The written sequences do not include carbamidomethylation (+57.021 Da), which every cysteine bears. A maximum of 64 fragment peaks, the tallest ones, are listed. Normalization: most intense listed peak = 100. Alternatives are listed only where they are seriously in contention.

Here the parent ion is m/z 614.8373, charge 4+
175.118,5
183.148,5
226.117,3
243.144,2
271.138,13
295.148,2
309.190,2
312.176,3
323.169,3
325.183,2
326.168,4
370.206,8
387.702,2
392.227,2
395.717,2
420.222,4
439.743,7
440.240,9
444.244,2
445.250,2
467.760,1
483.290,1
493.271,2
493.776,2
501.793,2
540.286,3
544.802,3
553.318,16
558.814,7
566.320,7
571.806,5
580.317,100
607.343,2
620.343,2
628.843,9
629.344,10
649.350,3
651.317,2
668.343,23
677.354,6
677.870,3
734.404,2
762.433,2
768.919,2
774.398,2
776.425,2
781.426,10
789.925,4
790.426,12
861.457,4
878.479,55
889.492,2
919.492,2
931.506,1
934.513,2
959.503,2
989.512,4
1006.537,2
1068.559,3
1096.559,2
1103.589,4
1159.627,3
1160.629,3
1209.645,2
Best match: [+43.0058]-NLVLHSARPGAPPPQPLDLQHR 90%
Calculated monoisotopic mass: 2455.3197 Da
Matched intensity: 77%
Backbone bonds with an ion: 16 of 21
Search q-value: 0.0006
Organism: Homo sapiens
Neutral mass: 2455.320 Da
Fragment annotation: 175.12 -> y1, 226.12 -> internal-PQ, 243.14 -> a2, 271.14 -> b2, 295.15 -> y2-NH3, 312.18 -> y2, 323.17 -> internal-PPQ, 326.17 -> internal-PLD, 370.21 -> b3, 420.22 -> internal-PPPQ, 439.74 -> y7²⁺, 467.76 -> b8²⁺, 483.29 -> b4, 544.80 -> b10²⁺, 553.32 -> y4, 571.81 -> b11-NH3²⁺, 580.32 -> b11²⁺, 620.34 -> b5, 628.84 -> b12²⁺, 629.34 -> b12²⁺ isotope, 649.35 -> y11²⁺, 651.32 -> y5-NH3, 668.34 -> y5, 781.43 -> y6, 789.93 -> b15²⁺, 861.46 -> y7-NH3, 878.48 -> y7, 934.51 -> b8, 989.51 -> y8-NH3, 1006.54 -> y8, 1103.59 -> y9, 1159.63 -> b11, 1160.63 -> b11 isotope

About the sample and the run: Sample species: Homo sapiens. Experimental condition: material: urine; time: within 72 hours of birth; extract: MStern Blotting tryptic digest. Digest: trypsin. Fragment spectra were generated by HCD and measured on Q Exactive.